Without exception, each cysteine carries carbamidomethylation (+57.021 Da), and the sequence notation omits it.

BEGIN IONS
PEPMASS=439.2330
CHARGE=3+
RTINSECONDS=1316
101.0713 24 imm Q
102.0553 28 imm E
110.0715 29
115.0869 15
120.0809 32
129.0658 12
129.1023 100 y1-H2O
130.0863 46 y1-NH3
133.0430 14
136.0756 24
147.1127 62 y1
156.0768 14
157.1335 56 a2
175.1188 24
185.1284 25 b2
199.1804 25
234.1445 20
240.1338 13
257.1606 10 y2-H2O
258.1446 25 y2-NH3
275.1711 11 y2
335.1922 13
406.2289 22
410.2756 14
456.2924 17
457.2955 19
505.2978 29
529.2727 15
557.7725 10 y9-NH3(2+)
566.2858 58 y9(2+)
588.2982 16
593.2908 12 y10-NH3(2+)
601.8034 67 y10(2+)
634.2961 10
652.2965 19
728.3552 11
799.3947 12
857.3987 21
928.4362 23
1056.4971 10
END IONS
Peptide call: LAALREEEEQK (confidence 90%)
Modifications: none
Molecular formula: C55H94N16O21
Precursor error: -0.6 ppm
Share of listed intensity explained: 53%
Bonds covered: 4 of 10
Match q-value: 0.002
Neutral mass: 1314.677 Da

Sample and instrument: The material is from Sparus aurata. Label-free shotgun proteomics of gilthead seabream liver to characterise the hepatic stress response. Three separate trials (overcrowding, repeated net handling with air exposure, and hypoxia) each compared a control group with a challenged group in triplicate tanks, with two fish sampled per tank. Sample conditions: material: liver; trial: overcrowding; time: 54 days. Proteins were digested with trypsin. Spectra from Q Exactive.